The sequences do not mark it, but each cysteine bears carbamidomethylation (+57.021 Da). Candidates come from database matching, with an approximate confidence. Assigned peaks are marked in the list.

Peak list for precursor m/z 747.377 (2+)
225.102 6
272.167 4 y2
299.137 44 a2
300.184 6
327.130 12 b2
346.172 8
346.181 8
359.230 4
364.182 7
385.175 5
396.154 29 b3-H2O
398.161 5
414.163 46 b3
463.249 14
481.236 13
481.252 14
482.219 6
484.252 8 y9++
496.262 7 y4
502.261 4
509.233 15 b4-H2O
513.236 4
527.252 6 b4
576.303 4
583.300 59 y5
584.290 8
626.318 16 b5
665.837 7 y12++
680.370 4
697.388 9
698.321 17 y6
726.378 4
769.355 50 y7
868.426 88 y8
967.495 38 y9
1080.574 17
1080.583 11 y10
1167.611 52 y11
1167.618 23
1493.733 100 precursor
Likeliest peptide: YYSIVVADSHSPR
Probability correct: 0.99
Mods: none
Elemental formula: C67H100N18O21
Intensity explained: 78%
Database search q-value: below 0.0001
Protein match: Small ribosomal subunit protein bS16 (rpsP, B8GVS9)
Protein positions: 16-28
Observed mass: 1492.739 Da

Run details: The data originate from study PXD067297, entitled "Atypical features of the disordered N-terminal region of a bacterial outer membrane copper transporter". The sample analysed here came from Caulobacter vibrioides NA1000. The sample: strain: NA1000; medium: PYE. Proteolysis was carried out with trypsin. Tandem mass spectra were obtained on timsTOF Pro.